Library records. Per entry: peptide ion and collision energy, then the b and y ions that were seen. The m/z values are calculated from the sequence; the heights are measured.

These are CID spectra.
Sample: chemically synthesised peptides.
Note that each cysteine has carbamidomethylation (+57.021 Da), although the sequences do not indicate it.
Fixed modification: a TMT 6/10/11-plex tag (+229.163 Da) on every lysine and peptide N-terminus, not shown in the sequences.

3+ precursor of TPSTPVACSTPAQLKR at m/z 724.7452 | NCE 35
921.509(100.0) = y15^2+
941.609(33.0) = y6
778.943(30.0) = y12^2+
331.218(25.0) = b1
999.558(23.0) = b15^2+
616.350(20.0) = b4
829.466(12.0) = y13^2+
883.509(12.0) = b7
645.461(11.0) = y3
812.472(11.0) = b6
471.308(9.0) = y6^2+
565.348(7.0) = y8^2+
680.882(7.0) = y10^2+
1129.689(7.0) = y8
1043.539(6.0) = b8
1130.571(6.0) = b9
1289.720(6.0) = y9
515.303(5.0) = b3
872.982(5.0) = y14^2+
1042.657(5.0) = y7
1360.757(5.0) = y10
773.519(4.0) = y4
844.557(4.0) = y5
1231.619(4.0) = b10
532.377(3.0) = y2
730.416(3.0) = y11^2+
1556.878(3.0) = y12
428.271(2.0) = b2
521.832(2.0) = y7^2+
713.403(2.0) = b5
387.263(1.0) = y4^2+
1399.709(1.0) = b12

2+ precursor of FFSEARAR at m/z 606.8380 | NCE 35
740.382(100.0) = b4
473.294(74.6) = y4
377.239(30.2) = b1
519.782(27.0) = b7^2+
836.437(27.0) = y7
484.264(23.8) = b6^2+
524.307(23.8) = b2
1038.557(23.8) = b7
811.419(14.3) = b5
689.369(12.7) = y6
246.156(11.1) = y2
967.520(11.1) = b6
175.119(4.8) = y1
611.339(4.8) = b3
402.257(3.2) = y3
418.722(1.6) = y7^2+

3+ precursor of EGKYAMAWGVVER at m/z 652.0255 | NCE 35
726.889(100.0) = b9^2+
776.423(71.2) = b10^2+
890.479(58.7) = b12^2+
605.339(47.5) = b7^2+
798.432(43.8) = y12^2+
504.300(35.0) = b5^2+
569.820(33.7) = b6^2+
825.958(33.7) = b11^2+
698.378(27.5) = b8^2+
468.781(18.8) = b4^2+
816.436(18.8) = y7
745.399(16.2) = y6
947.477(15.0) = y8
559.320(13.7) = y5
387.250(10.0) = b3^2+
359.213(8.8) = b1
591.292(7.5) = y10^2+
1018.514(7.5) = y9
373.203(6.2) = y6^2+
1181.577(5.0) = y10
403.230(2.5) = y3
502.298(2.5) = y4
1209.670(2.5) = b7
416.234(1.2) = b2
474.242(1.2) = y8^2+
769.921(1.2) = y11^2+
773.492(1.2) = b3
936.555(1.2) = b4
1007.593(1.2) = b5
1138.633(1.2) = b6

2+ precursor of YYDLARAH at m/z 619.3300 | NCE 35
671.324(100.0) = b3
567.336(80.0) = y5
506.277(40.0) = b6^2+
541.795(24.0) = b7^2+
845.426(12.0) = y7
393.234(8.0) = b1
855.445(8.0) = b5
1082.583(8.0) = b7
556.297(4.0) = b2
682.363(4.0) = y6
784.408(4.0) = b4